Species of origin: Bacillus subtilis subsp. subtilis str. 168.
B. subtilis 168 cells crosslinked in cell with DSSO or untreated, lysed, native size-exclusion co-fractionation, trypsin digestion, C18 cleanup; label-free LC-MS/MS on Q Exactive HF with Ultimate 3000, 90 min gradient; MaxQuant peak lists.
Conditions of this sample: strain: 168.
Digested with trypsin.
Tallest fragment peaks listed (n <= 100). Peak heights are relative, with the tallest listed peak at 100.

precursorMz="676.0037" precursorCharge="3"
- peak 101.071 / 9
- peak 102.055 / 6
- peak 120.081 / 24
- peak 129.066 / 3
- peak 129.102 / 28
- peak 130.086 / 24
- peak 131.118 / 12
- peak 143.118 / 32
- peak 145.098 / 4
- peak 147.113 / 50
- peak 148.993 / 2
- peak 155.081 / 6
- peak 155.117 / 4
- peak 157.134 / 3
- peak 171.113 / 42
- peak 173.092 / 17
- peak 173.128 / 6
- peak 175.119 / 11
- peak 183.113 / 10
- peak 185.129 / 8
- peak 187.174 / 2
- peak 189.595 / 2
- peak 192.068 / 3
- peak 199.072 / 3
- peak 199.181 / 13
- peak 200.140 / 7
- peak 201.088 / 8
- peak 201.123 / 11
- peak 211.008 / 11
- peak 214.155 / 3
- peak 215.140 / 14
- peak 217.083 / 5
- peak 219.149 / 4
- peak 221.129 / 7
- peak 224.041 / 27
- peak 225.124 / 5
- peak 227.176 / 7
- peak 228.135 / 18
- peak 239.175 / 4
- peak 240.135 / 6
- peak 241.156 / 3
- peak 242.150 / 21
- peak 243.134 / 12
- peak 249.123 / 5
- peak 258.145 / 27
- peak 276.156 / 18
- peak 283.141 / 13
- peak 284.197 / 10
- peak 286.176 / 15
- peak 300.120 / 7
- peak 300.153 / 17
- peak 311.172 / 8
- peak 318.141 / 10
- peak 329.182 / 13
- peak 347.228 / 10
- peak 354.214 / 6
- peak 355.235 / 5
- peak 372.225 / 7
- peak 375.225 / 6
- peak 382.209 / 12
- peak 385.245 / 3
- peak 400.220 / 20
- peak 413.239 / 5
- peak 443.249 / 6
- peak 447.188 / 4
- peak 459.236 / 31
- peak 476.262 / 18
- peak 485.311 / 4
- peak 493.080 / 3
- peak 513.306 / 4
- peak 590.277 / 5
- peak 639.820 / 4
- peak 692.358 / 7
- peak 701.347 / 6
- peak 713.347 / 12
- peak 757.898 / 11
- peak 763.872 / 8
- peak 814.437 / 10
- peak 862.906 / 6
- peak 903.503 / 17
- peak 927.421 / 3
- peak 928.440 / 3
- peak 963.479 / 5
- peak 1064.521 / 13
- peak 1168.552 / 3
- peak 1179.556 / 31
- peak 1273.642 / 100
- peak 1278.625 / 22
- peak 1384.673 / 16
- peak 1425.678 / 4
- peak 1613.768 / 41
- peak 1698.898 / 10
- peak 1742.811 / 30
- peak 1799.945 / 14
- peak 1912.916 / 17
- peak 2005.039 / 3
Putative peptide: LGIESTFVDTSSREEVEK (prob. 99%)
Formula: C86H140N22O34; Calculated mass: 2024.9902 Da; Intensity explained: 40%; From protein: Cystathionine gamma-lyase (mccB, O05394); Order not shown by the fragments: S11-E15
Assigned peaks: {"147.113": "y1", "276.156": "y2", "375.225": "y3", "963.479": "y8", "1064.521": "y9", "1179.556": "y10", "590.277": "y10++", "1278.625": "y11", "639.820": "y11++", "1425.678": "y12", "713.347": "y12++", "763.872": "y13++", "1613.768": "y14", "1742.811": "y15", "928.440": "y16++", "1912.916": "y17", "171.113": "b2", "284.197": "b3", "413.239": "b4", "129.102": "y1-H2O", "130.086": "y1-NH3", "258.145": "y2-H2O", "862.906": "y15-H2O++", "143.118": "a2", "385.245": "a4", "102.055": "immonium E", "120.081": "immonium F"}